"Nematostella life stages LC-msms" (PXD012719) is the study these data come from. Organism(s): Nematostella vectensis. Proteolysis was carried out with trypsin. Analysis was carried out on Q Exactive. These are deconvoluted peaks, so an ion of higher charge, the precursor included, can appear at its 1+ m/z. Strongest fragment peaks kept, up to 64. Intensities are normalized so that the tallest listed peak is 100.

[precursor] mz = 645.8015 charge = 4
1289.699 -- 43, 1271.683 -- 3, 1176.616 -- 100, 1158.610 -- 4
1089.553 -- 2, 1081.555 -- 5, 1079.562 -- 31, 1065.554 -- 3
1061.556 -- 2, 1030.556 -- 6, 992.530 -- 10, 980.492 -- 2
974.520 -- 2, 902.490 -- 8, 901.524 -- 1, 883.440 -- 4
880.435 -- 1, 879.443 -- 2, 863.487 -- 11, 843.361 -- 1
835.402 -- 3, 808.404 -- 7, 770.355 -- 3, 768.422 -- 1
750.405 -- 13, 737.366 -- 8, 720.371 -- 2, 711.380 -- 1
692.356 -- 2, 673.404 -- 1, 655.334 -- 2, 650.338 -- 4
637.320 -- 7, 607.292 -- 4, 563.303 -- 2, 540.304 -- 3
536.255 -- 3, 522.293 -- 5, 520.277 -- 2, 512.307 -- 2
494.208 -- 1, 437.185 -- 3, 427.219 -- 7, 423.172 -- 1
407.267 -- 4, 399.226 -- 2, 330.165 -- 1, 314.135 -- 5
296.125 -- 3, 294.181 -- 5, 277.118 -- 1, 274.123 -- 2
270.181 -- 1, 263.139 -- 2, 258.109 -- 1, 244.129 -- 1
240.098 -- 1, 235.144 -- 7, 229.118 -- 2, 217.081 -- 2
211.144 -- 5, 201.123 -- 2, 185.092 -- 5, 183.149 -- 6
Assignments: 563.30 = y5+; 650.34 = y6+ +S; 737.37 = y7+ +S; 808.40 = y8+ +A; 879.44 = y9+ +A; 980.49 = y10+ +T; 274.12 = b2+ +LC[+57.0215]; 437.19 = b3+ +Y; 536.26 = b4+ +V; 607.29 = b5+ +A; 720.37 = b6+ +L; 835.40 = b7+ +D
Sequence: LC[+57.0215]YVALDFEQEMTTAASSSSLEK
Confidence: 90%
Elemental formula: C110H174N26O41S2 | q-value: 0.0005 | Organism: Nematostella vectensis | Observed mass: 2579.177 Da